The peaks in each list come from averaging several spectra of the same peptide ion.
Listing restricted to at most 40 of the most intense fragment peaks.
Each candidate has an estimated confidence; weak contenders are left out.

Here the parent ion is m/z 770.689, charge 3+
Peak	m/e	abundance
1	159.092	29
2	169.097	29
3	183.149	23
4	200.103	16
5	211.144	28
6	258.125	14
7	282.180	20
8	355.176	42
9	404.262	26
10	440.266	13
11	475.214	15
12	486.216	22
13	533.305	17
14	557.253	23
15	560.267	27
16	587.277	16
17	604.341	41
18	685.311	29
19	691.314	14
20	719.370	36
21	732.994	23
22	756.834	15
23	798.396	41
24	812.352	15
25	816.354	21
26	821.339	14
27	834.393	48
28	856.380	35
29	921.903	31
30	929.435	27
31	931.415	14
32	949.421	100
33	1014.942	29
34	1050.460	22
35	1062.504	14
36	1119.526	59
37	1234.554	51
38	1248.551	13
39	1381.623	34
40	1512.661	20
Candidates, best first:
- IPAWMAQMFDGLDDDAETRK - 0.99
PTMs: none
Formula: C100H152N26O33S2
Bond coverage: 16 of 19
Order taken from the database: A6-Q7, T18-K20
Marked peaks: 404.262 -> y3 | 533.305 -> y4 | 604.341 -> y5 | 719.370 -> y6 | 834.393 -> y7 | 949.421 -> y8 | 475.214 -> y8++ | 1062.504 -> y9 | 1119.526 -> y10 | 560.267 -> y10++ | 1234.554 -> y11 | 1381.623 -> y12 | 691.314 -> y12++ | 1512.661 -> y13 | 756.834 -> y13++ | 856.380 -> y15++ | 921.903 -> y16++ | 1014.942 -> y17++ | 1050.460 -> y18++ | 732.994 -> y19+++ | 211.144 -> b2 | 282.180 -> b3 | 798.396 -> b7 | 929.435 -> b8 | 1248.551 -> b11 | 931.415 -> y8-H2O | 812.352 -> y14-NH3++ | 183.149 -> a2 | 169.097 -> PA internal | 200.103 -> AQ internal | 258.125 -> AW internal | 355.176 -> PAW internal | 486.216 -> PAWM internal | 557.253 -> PAWMA internal | 685.311 -> PAWMAQ internal | 159.092 -> immonium W

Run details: The material is from Escherichia coli. Fragmentation: HCD.